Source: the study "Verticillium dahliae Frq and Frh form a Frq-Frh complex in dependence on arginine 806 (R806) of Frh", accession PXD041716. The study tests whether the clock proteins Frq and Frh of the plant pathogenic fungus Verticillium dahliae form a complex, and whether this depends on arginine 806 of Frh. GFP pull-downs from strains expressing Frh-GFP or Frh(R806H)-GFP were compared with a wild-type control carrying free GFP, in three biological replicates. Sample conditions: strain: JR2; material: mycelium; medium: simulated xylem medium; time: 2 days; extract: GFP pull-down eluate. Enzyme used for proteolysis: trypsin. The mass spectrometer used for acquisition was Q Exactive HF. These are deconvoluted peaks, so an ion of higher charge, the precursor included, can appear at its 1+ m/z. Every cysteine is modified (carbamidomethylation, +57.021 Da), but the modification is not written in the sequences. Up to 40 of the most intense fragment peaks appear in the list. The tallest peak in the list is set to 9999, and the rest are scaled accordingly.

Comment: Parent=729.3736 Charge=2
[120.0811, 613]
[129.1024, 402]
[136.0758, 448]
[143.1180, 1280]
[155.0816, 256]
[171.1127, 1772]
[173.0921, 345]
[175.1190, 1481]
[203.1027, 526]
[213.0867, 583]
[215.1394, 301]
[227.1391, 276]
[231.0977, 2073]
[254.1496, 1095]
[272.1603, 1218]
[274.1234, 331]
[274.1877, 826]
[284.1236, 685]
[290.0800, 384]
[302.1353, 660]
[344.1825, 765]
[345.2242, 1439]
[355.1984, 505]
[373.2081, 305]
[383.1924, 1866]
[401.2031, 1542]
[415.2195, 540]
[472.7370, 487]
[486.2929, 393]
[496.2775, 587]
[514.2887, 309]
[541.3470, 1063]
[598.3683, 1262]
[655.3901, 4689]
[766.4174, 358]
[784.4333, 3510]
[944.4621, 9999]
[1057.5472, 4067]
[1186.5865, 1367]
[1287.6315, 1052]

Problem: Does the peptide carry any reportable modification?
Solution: The answer is no.

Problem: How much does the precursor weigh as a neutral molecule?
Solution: The value is 1456.733 Da, the product of (m/z − 1.00728) and 2.

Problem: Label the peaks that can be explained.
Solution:
143.12 → a2
155.08 → internal GP
171.11 → b2
173.09 → internal AT
175.12 → y1
203.10 → internal TE-CO
213.09 → internal TE-H2O
231.10 → internal TE
254.15 → b3-H2O
272.16 → b3
274.12 → internal IC
274.19 → y2
284.12 → internal ATE-H2O
290.08 → internal CE
302.14 → internal ATE
344.18 → internal TEI
345.22 → y3
373.21 → a4
383.19 → b4-H2O
401.20 → b4
415.22 → internal ATEI
472.74 → y9++
486.29 → a5
496.28 → b5-H2O
514.29 → b5
541.35 → y5
598.37 → y6
655.39 → y7
766.42 → y8-H2O
784.43 → y8
944.46 → y9
1057.55 → y10
1186.59 → y11
1287.63 → y12

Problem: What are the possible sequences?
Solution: VATEICEGGPVAVR
P(correct): 0.99

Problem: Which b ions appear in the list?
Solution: b2, b3, b4 and b5.

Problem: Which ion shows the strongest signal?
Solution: The signal at m/z 944.4621 corresponds to y9, namely the last 9 residues (CEGGPVAVR), charge 1+.

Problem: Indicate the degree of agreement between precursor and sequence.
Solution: The calculated m/z is 729.3745, so the error is -1.2 ppm.